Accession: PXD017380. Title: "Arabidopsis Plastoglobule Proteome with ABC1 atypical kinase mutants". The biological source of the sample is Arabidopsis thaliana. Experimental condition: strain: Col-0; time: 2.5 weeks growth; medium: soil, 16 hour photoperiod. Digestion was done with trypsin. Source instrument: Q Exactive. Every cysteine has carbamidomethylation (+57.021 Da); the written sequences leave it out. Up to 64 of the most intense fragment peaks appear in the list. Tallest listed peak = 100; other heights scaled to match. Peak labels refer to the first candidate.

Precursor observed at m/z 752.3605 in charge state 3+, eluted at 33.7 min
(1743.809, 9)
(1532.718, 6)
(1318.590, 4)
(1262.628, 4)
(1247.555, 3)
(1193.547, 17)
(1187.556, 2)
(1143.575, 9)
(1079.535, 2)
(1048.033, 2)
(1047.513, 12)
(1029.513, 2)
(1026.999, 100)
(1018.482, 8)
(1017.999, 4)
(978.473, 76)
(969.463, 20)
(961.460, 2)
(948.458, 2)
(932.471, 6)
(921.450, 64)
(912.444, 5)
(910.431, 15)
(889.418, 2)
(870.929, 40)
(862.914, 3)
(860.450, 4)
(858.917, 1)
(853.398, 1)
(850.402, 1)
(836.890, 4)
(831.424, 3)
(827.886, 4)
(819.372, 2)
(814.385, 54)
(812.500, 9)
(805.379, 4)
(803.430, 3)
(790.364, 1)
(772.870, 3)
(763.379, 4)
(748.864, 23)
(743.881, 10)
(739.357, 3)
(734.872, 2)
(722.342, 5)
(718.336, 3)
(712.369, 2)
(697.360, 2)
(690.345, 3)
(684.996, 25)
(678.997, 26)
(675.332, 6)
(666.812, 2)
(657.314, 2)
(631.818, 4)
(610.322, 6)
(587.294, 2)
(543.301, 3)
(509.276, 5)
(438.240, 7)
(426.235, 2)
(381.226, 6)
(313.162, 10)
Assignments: 426.235 -> internal PNTL; 438.240 -> y4; 509.276 -> y5; 610.322 -> y6; 666.812 -> y13-17^2+; 675.332 -> y13^2+; 722.342 -> y7-17; 748.864 -> y14^2+; 805.379 -> y15-18^2+; 814.385 -> y15^2+; 870.929 -> y16^2+; 910.431 -> y9; 912.444 -> y17-18^2+; 921.450 -> y17^2+; 969.463 -> y18-18^2+; 978.473 -> y18^2+; 1017.999 -> y19-18^2+; 1018.482 -> y19-17^2+; 1026.999 -> y19^2+; 1193.547 -> y12
ID: AMPNTLMFRPADGNETAGAYK
Confidence: 99%
Modified residues: none
Molecular formula: C97H151N27O31S2
Monoisotopic mass: 2254.0511 Da
Precursor mass error: +3.8 ppm
Matched intensity: 68%
Bond coverage: 12 of 20
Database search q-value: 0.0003
Measured neutral mass: 2254.060 Da
Stretches of unproven order: A1-M2, P10-D12, G13-E15, G18-K21